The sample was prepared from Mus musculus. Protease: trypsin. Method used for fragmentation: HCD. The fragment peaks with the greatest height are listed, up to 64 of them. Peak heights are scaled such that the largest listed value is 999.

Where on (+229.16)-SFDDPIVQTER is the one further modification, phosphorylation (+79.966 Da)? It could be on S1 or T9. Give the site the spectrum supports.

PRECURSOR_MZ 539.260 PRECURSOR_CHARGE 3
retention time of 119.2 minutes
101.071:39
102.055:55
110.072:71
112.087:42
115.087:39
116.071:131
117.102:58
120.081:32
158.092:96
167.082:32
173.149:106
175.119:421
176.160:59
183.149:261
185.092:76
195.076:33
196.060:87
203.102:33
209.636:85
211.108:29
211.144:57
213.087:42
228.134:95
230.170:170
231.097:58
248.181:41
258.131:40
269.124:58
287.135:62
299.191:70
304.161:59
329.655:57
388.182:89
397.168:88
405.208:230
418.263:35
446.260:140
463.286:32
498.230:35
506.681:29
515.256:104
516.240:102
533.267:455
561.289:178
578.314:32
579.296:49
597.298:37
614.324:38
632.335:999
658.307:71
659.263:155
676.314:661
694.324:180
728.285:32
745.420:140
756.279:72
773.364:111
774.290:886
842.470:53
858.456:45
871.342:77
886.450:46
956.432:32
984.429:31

Judged by y4 at 533.267, y5 at 632.335 and b4 at 774.290, the fit is to S1 and not to T9. The modification is assigned to S1: (+229.16)-S(+79.97)FDDPIVQTER.

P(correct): 99%
Identified fragments: y1 (175.119), y2 (304.161), y3 (405.208), y4 (533.267), y5 (632.335), y6 (745.420), y7 (842.470), b1 (397.168), b3 (659.263), b4 (774.290), b5 (871.342), b6 (984.429), y1-17 (158.092), y2-17 (287.135), y3-17 (388.182), y4-18 (515.256), y4-18(2+) (258.131), y5-18 (614.324), b2-98 (446.260), b3-98 (561.289), b4-98 (676.314), b4-18 (756.279), b5-98 (773.364), b6-98 (886.450), a2 (516.240), a6 (956.432), int(PI-28) (183.149), int(DP-28) (185.092), int(TE-28) (203.102), int(PI) (211.144), int(DP) (213.087), int(VQ) (228.134), int(TE) (231.097), imm. Q (101.071), imm. E (102.055), imm. R-17 (112.087), imm. F (120.081), cleaved tag (230.170)